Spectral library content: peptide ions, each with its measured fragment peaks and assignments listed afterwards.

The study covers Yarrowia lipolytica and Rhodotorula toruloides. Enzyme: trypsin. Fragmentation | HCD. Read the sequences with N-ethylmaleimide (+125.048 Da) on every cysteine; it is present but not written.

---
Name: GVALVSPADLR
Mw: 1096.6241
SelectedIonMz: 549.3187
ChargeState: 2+
Mz: [110.070,120.080,129.101,136.075,147.113,157.096,169.133,171.112,173.127,175.118,178.319,181.107,183.149,185.127,193.107,201.122,211.142,218.149,228.133,239.113,240.098,249.159,288.202,310.151,313.223,314.150,332.160,341.217,365.217,386.173,403.195,410.730,412.290,420.198,440.285,448.193,452.250,468.284,477.220,503.235,505.218,521.245,531.229,531.298,567.348,571.318,628.328,658.351,682.330,694.386,717.880,738.877,754.933,757.419,774.425,820.456,827.503,868.460,870.499,896.464,897.454,898.540,899.489,941.543]
rel_int: [182,37,100,56,41,60,27,31,107,103,90,35,37,36,65,76,31,32,202,262,37,70,91,96,47,46,70,74,73,38,90,86,29,460,28,1000,36,32,53,423,302,502,177,78,61,90,32,316,70,56,49,31,29,314,34,94,34,30,82,60,37,34,45,81]
ann: [null,null,"a2",null,null,"b2",null,null,null,"y1",null,null,null,null,null,null,null,null,"b3",null,null,null,"y2",null,"a4",null,null,"b4",null,null,null,null,"a5",null,"b5",null,null,null,null,null,null,null,null,null,null,"y5",null,"y6",null,null,null,null,null,"y7",null,null,null,null,"y8",null,null,null,null,"y9"]
Confidence: 0.99

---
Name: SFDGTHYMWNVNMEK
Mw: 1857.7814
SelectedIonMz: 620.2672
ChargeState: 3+
Mz: [110.070,120.080,129.101,130.064,130.085,136.074,143.117,144.081,144.226,147.112,154.963,159.091,162.090,175.118,178.161,178.313,207.091,207.112,215.139,235.107,242.148,256.047,258.145,273.127,276.154,350.132,371.458,407.195,411.162,432.188,434.393,458.207,459.199,504.210,514.758,521.239,546.231,549.081,549.708,555.350,574.224,610.867,639.018,645.343,676.301,705.261,726.863,727.378,734.349,755.333,762.892,768.479,769.476,803.842,804.337,812.846,843.934,886.381,891.341,920.427,939.369,1005.393,1051.466,1214.535]
rel_int: [74,133,54,26,28,93,28,20,20,61,22,81,76,28,24,54,45,988,30,157,26,24,36,30,37,26,26,25,80,29,26,45,30,31,27,70,45,26,27,99,78,179,26,56,135,62,69,48,125,244,46,32,77,54,108,1000,72,110,62,169,52,39,180,158]
ann: ["immonium H","immonium F","y1-18",null,"y1-17","immonium Y",null,null,null,"y1",null,"immonium W",null,null,null,null,null,"a2",null,"b2",null,null,"y2-18",null,"y2","b3",null,"y3","int(DGTH)",null,null,null,"int(GTHY)","y4-17",null,"y4",null,null,null,null,null,null,null,null,"y10(2+)",null,null,null,"y6","y12(2+)",null,null,null,"y13-18(2+)","y13-17(2+)","y13(2+)",null,"y14(2+)",null,"y7","b8",null,"y8","y9"]
Confidence: 0.99

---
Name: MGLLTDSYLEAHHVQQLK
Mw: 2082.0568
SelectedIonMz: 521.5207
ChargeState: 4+
Mz: [110.070,129.101,130.085,136.074,143.117,147.111,171.111,178.318,187.143,189.068,199.179,215.138,217.081,223.107,227.174,260.195,276.132,284.196,294.144,295.146,302.152,356.236,387.240,388.254,401.558,415.235,445.252,455.914,480.771,484.923,516.309,536.288,545.293,550.947,556.948,588.641,593.648,593.984,594.645,601.834,615.380,626.337,627.007,628.337,631.312,645.341,683.366,700.332,717.872,718.349,726.882,752.440,775.389,784.395,825.915,834.919,839.911,863.397,882.458,889.500,891.462,943.485,960.535,1089.581]
rel_int: [53,42,44,396,126,63,51,40,46,111,80,65,35,53,47,47,51,51,94,103,139,73,43,31,45,40,101,73,199,55,57,196,479,32,49,67,33,79,116,1000,74,54,102,46,64,89,373,79,40,89,369,161,68,483,118,766,44,36,74,67,270,39,49,48]
ann: ["immonium H","y1-18","y1-17","immonium Y","int(GL-28)","y1","int(GL)",null,"int(LT-28)","b2","int(LL-28)","int(LT)","int(TD)",null,"int(LL)","y2",null,"int(GLL)",null,null,"b3",null,"a4","y3","y10(3+)","b4","y7(2+)","y11(3+)","y8(2+)","y12(3+)","y4","y9-18(2+)","y9(2+)",null,"y14(3+)",null,null,null,"y15(3+)","y10(2+)","y5",null,null,null,"b6",null,"y11(2+)","b7-18","y12-18(2+)","b7","y12(2+)","y6",null,null,"y14-18(2+)","y14(2+)",null,"b8-18","y15-18(2+)","y7","y15(2+)",null,"y8","y9"]
Confidence: 0.99